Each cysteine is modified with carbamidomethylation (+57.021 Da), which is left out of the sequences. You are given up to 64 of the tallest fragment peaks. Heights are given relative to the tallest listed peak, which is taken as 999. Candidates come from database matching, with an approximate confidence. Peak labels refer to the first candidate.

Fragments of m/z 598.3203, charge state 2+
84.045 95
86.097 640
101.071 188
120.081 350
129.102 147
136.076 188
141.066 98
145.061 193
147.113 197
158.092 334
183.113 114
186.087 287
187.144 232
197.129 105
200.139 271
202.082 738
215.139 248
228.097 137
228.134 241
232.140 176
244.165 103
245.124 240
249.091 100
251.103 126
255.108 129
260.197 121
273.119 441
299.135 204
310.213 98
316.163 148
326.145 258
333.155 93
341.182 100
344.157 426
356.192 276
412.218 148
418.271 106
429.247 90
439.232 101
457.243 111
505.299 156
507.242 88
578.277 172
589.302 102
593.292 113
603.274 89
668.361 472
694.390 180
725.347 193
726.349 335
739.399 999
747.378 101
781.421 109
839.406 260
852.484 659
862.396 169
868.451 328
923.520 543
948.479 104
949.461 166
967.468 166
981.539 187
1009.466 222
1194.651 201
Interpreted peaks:
86.097 imm. L/I
129.102 y1-H2O
136.076 imm. Y
145.061 b2
147.113 y1
186.087 int(GGA)
202.082 b3
245.124 a4
251.103 int(YS)
255.108 b4-H2O
260.197 y2
273.119 b4
316.163 a5
326.145 b5-H2O
344.157 b5
418.271 y4
429.247 a6
439.232 b6-H2O
457.243 b6
505.299 y5
668.361 y6
739.399 y7
852.484 y8
923.520 y9
First choice: SGGAALAYSSAIK
Match probability: 99%
Lower-ranked matches: none close
Modifications: none
Calculated monoisotopic mass: 1194.6245 Da
Precursor error: +1.3 ppm
Explained intensity: 52%
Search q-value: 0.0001
Observed mass: 1194.626 Da

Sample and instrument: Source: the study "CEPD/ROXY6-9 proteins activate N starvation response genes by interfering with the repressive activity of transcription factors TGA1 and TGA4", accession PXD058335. The sample comes from Arabidopsis thaliana. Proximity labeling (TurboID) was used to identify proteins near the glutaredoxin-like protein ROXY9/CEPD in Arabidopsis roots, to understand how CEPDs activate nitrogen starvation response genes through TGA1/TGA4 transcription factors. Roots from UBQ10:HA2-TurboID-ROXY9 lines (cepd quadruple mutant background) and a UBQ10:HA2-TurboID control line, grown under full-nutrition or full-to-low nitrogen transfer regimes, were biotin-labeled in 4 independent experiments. Sample conditions: strain: Col-0; material: root; treatment: biotin 150 µM, 1 h; extract: streptavidin pull-down of biotinylated proteins. The digestion used trypsin. MS instrument: Q Exactive HF. Processing: isotope clusters collapsed and converted to charge 1; other peaks left as measured.